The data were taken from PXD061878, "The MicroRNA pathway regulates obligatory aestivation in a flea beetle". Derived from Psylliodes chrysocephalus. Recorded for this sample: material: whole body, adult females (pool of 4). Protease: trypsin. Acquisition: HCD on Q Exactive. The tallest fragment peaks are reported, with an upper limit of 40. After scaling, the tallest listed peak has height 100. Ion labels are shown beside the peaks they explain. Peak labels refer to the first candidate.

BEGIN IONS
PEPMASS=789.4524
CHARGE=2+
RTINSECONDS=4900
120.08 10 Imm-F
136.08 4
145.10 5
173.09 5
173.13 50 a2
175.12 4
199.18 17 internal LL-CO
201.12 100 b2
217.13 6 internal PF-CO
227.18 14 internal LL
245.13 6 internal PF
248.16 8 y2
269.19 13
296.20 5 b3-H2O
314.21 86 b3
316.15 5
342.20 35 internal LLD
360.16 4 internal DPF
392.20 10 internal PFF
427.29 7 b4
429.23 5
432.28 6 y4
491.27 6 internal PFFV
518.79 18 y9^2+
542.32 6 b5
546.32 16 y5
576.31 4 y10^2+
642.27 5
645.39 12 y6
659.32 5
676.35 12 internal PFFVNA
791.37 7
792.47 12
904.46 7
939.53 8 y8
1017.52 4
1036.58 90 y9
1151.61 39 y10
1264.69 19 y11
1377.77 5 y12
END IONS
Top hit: SLLLDPFFVNAITK (near certain)
Modifications: none
Elemental formula: C76H120N16O20
Calculated monoisotopic mass: 1576.8865 Da
Mass error: +2.4 ppm
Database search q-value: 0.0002
From protein: 6-phosphogluconate dehydrogenase, decarboxylating (PSYICH_LOCUS13550, A0A9P0D8A9)
Residues: 386-399
Precursor neutral mass: 1576.890 Da
Stretches of unproven order: S1-L2, A11-I12, T13-K14